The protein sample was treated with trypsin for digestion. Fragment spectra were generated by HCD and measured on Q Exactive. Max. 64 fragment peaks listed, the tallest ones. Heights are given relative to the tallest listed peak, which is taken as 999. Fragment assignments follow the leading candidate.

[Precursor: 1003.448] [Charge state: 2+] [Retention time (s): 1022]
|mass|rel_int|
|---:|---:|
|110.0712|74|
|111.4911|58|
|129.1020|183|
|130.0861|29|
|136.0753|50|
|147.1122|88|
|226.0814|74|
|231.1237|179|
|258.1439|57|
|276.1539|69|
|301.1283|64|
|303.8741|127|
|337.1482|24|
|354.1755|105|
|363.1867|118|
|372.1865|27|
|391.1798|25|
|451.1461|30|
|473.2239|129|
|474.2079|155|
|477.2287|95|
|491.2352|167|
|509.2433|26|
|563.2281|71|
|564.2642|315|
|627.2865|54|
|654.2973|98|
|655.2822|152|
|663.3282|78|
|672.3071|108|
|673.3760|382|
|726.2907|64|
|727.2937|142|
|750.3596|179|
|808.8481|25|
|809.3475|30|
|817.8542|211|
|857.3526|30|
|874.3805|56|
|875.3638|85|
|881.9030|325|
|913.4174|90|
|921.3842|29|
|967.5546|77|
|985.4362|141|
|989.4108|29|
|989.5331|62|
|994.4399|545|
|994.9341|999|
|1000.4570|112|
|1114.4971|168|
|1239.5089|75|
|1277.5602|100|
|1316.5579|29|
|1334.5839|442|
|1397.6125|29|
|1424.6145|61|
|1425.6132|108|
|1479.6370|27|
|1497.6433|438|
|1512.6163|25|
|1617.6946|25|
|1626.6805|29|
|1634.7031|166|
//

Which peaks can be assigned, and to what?
- 994.93: prec-NH3++
- 994.44: prec-H2O++
- 1334.58: y12
- 1497.64: y13
- 881.90: y15++
- 564.26: y5
- 817.85: y14++
- 129.10: y1-H2O
- 750.36: y7
- 1114.50: y10
- 491.24: b4-H2O
- 1634.70: y14
- 655.28: b5-NH3
- 363.19: y3
- 1000.46: y9
- 672.31: b5
- 1425.61: b12-NH3
- 354.18: b3-H2O
- 1277.56: y11
- 654.30: b5-H2O
- 477.23: y4
- 913.42: y8
- 147.11: y1
- 875.36: b7-NH3
- 663.33: y6
- 1239.51: b10-NH3
- 226.08: b2-H2O
- 110.07: Imm-H
- 276.15: y2
- 301.13: internal HY
- 1424.61: b12-H2O
- 258.14: y2-H2O
- 874.38: b7-H2O
- 136.08: Imm-Y
- 809.35: y14-NH3++
- 857.35: b15-NH3++
- 921.38: b16-H2O++
- 1626.68: b14-NH3
- 989.41: b8-NH3
- 130.09: y1-NH3
- 1479.64: y13-H2O
- 372.19: b3
- 509.24: b4
- 808.85: y14-H2O++

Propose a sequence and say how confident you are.
QDKHYGYNSYSVSNSEK
Chance of being right: 99%

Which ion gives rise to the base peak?
Peak m/z 994.9341 -> prec-NH3++: the whole peptide after loss of ammonia.

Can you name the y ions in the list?
y1, y2, y3, y4, y5, y6, y7, y8, y9, y10, y11, y12, y13, y14 and y15.